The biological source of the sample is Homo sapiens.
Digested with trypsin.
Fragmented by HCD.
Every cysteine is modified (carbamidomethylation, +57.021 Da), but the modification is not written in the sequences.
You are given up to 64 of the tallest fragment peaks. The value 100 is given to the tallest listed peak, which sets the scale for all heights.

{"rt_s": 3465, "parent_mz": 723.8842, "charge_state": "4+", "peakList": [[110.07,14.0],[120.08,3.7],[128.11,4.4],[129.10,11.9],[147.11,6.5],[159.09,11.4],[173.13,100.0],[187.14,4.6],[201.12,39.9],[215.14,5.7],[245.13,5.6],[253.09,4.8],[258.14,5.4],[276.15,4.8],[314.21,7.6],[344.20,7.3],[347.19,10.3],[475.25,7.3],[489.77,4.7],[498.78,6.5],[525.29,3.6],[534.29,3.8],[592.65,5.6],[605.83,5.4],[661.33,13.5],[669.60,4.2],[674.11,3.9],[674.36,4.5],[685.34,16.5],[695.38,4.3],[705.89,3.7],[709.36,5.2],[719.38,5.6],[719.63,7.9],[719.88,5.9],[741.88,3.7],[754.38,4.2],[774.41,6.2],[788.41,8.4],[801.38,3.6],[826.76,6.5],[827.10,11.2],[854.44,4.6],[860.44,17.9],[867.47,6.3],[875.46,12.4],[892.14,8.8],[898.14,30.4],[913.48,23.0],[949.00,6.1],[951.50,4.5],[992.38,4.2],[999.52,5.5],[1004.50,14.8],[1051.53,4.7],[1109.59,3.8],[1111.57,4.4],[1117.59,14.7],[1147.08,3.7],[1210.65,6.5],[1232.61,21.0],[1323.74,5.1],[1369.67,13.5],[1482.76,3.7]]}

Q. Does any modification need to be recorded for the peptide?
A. No modification to report.

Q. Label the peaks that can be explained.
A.
110.07 Imm-H
120.08 Imm-F
129.10 y1-H2O+
147.11 y1+
159.09 Imm-W
173.13 a2+
187.14 internal LT-CO
201.12 b2+
215.14 internal LT
245.13 internal PF
253.09 internal HD
258.14 y2-H2O+
276.15 y2+
314.21 b3+
344.20 internal PFV
347.19 y3+
475.25 y4+
489.77 b10-H2O++
498.78 b10++
525.29 b11-H2O++
534.29 b11++
592.65 b17+++
661.33 y5+
685.34 y11++
705.89 b14++
709.36 internal PFVIHD
719.38 precursor-H2O++++
719.63 precursor-NH3++++
719.88 precursor-NH3++++ 13C
741.88 y12++
774.41 y6+
826.76 y22+++
827.10 y22+++ 13C
860.44 y23+++
875.46 y7+
898.14 y24+++
913.48 y15++
949.00 y16++
999.52 y17++
1004.50 y8+
1111.57 y19++
1117.59 y9+
1147.08 y20++
1232.61 y10+
1369.67 y11+
1482.76 y12+

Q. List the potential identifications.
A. SILTGKASHTAPFVIHDIETLWQAEK
P(correct): 99%